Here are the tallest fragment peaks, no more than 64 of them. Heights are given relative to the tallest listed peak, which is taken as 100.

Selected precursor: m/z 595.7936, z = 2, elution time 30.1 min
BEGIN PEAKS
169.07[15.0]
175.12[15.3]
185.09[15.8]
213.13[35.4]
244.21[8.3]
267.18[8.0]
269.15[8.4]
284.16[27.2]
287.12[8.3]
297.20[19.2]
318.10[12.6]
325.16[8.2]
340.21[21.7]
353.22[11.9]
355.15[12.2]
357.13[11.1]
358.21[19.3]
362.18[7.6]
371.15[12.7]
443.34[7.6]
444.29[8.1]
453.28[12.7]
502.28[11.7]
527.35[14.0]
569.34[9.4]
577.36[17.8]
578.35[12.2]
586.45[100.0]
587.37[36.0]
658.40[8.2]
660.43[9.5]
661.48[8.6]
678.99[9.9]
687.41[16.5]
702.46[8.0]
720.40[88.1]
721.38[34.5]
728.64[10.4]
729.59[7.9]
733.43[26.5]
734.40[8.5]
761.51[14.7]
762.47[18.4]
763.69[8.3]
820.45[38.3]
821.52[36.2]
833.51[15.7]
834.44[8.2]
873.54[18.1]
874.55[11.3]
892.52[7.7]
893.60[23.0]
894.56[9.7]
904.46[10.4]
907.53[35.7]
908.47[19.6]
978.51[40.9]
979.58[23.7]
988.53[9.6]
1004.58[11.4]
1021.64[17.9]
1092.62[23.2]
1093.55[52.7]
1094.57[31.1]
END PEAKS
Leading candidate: PDASSFPSGGLR
ID confidence: almost certain, 99%
Formula: C51H79N15O18
Monoisotopic mass: 1189.5728 Da
Share of listed intensity explained: 45%
Bond coverage: 8 of 11
Observed mass: 1189.573 Da
Peptide ends: one end was not made by the enzyme
Peak identities: 175.12: y1; 185.09: a2; 213.13: b2; 284.16: b3; 353.22: b4-H2O; 371.15: b4; 569.34: y6-NH3; 586.45: y6; 587.37: y6+i; 702.46: b7; 733.43: y7; 734.40: y7+i; 820.45: y8; 907.53: y9; 908.47: y9+i; 978.51: y10; 979.58: y10+i; 988.53: a11; 1093.55: y11; 1094.57: y11+i

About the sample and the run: The sample: organism: enrichment culture (Acetobacterium wieringae and Comamonas sp.); material: cells; medium: H2/bicarbonate minimal medium; treatment: isoprene; time: 10 days. Peptides were produced with trypsin as the protease. Tandem mass spectra were obtained on Orbitrap Fusion Lumos by means of HCD fragmentation. Fragment masses are of low resolution, good to about 0.5 m/z.